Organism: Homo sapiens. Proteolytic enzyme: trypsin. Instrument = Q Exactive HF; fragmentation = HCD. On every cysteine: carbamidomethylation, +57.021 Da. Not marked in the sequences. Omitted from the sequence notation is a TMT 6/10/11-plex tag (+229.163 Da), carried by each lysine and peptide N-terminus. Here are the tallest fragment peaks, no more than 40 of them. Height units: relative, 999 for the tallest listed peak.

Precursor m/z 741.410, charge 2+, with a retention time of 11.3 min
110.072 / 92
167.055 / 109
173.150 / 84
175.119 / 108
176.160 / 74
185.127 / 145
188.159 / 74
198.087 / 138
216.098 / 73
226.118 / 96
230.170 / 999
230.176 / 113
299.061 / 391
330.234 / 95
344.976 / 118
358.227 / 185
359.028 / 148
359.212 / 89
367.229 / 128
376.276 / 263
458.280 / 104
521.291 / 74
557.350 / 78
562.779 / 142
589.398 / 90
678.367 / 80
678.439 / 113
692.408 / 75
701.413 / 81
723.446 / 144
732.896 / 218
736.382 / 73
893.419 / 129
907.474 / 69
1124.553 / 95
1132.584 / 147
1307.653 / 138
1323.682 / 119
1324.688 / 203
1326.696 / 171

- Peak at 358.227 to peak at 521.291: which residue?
  The peaks are 163.064 apart, matching tyrosine (Y) with residue mass 163.063.

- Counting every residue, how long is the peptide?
  8 residues long.

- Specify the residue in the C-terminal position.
  Lysine, i.e. K.

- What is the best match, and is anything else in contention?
  QYNEEGRK (95%)

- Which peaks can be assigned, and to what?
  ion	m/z
y1	376.276
y3	589.398
b1	358.227
b2	521.291
b5	893.419
y4-NH3	701.413
a1	330.234
prec-NH3++	732.896
whole tag	230.170